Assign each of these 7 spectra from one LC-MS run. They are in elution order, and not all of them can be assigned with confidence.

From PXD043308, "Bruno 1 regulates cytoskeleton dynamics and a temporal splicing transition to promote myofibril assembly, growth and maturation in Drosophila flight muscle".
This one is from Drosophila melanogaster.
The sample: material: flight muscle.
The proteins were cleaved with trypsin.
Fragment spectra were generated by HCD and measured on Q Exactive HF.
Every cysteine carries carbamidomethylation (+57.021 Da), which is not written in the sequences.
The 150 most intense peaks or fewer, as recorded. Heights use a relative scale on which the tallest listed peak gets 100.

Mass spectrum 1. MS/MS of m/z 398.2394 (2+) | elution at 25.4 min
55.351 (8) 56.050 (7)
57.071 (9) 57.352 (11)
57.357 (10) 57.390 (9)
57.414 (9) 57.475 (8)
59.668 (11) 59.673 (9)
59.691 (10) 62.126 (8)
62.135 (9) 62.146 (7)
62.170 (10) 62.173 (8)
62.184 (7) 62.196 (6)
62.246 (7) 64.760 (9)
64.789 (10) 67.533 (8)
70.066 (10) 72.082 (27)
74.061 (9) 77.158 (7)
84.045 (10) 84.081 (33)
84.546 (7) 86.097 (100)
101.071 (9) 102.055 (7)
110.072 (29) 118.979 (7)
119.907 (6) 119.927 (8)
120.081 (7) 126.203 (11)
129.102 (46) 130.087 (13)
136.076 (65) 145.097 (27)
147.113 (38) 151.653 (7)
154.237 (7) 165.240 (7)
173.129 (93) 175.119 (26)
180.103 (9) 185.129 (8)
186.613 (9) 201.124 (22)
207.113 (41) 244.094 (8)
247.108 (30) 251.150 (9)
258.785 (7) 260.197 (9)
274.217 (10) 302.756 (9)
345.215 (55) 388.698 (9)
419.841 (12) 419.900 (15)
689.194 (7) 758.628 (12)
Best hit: unknown
Measured neutral mass: 794.464 Da

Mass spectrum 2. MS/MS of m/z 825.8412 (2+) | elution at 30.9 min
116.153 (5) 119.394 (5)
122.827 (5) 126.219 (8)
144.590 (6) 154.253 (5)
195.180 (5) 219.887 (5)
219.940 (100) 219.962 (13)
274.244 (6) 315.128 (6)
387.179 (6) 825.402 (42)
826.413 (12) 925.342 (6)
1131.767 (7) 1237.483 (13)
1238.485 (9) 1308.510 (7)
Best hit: EAAAAGADDAESADDSGK
P(correct): 0.60
Other candidates: n/a
Measured neutral mass: 1649.668 Da
Interpreted peaks:
y13	1237.483
y14	1308.510
y13 M+1	1238.485

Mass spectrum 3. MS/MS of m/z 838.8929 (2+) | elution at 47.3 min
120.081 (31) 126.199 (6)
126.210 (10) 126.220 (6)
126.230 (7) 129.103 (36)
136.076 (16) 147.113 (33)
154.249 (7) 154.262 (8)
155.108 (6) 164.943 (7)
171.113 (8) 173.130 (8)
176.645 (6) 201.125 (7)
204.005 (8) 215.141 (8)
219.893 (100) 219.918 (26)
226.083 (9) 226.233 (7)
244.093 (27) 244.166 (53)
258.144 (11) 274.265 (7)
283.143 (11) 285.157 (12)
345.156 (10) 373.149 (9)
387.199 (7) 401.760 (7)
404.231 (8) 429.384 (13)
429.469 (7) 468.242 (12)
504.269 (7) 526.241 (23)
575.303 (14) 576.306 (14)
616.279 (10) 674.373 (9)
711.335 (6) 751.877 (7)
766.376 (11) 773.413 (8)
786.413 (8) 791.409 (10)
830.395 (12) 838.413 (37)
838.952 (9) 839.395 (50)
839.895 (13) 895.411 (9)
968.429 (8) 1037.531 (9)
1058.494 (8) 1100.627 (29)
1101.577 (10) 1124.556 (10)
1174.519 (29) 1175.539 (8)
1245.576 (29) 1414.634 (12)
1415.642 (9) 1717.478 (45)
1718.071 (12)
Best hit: LGNFAGAEDTENVDPK
P(correct): 0.85
Other candidates: n/a
Calculated mass: 1675.7689 Da
Backbone bonds with an ion: 6 of 15
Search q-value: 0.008
Measured neutral mass: 1675.771 Da
Interpreted peaks:
y1	147.113
y2	244.166
y11	1174.519
y12	1245.576
b2	171.113
b3	285.157
y1-18	129.103
parent-17^2	830.395
imm(F)	120.081

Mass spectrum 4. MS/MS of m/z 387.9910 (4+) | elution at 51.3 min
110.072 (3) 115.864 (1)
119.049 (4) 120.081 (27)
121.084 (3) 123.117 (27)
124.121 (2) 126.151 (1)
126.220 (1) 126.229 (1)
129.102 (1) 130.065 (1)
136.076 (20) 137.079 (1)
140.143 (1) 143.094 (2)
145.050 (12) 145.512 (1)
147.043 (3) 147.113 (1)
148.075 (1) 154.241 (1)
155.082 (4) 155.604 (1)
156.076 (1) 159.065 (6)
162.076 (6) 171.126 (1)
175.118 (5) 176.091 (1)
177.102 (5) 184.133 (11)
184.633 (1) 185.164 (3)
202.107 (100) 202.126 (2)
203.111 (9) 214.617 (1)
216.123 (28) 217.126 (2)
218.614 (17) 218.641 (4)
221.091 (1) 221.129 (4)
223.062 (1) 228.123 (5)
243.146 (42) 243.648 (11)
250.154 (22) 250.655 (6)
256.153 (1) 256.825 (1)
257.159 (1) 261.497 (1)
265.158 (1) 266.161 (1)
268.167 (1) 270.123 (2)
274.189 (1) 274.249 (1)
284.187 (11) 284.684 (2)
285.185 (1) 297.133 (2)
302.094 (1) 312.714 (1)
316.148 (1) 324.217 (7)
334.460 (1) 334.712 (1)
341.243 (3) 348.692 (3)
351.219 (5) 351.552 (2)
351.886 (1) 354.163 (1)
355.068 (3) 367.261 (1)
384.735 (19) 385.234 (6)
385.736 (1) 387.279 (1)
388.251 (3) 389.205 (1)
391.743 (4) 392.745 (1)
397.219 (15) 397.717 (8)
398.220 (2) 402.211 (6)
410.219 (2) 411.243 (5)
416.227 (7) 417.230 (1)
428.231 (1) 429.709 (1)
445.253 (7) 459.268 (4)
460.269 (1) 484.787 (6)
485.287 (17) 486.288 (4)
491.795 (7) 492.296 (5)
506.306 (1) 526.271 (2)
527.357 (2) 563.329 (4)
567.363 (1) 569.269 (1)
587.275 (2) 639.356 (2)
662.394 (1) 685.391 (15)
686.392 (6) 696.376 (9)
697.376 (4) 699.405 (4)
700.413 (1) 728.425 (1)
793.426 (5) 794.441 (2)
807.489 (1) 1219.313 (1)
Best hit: unassigned
Measured neutral mass: 1547.935 Da

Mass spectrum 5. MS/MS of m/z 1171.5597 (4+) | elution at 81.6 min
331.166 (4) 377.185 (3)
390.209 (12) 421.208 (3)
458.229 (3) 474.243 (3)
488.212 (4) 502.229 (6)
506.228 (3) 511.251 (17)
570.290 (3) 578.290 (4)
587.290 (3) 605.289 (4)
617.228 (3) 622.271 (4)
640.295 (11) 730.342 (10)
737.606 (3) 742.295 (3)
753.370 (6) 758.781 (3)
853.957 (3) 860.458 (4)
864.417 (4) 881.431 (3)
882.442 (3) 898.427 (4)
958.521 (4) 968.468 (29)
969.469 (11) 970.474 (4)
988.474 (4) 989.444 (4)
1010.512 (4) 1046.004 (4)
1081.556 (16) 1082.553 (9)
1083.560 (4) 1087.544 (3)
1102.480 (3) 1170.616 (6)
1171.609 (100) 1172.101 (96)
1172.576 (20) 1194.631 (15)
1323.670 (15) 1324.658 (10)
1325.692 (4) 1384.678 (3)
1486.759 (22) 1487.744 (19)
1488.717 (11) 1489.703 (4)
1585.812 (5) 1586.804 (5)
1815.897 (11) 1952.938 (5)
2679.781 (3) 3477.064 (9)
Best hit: no peptide assigned
Measured neutral mass: 4682.210 Da

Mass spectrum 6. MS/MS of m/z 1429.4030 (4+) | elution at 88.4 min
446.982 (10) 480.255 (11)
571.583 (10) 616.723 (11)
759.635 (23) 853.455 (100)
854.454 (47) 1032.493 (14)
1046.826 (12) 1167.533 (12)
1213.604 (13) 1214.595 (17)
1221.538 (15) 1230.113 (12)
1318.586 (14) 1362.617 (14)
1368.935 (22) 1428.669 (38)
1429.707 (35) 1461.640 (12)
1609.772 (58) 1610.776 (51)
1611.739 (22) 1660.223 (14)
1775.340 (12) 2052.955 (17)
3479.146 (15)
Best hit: unassigned
Measured neutral mass: 5713.583 Da

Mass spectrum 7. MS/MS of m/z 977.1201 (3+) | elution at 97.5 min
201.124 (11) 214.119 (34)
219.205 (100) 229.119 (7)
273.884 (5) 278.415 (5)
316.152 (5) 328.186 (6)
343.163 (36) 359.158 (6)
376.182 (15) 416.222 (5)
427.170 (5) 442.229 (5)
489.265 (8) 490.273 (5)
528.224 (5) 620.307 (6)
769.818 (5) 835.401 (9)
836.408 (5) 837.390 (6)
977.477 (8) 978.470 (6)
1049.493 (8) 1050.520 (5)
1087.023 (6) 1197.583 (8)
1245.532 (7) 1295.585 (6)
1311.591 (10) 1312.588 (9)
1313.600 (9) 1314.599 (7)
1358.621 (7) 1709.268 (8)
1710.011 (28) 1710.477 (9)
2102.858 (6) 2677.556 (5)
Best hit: no reliable match
Measured neutral mass: 2928.338 Da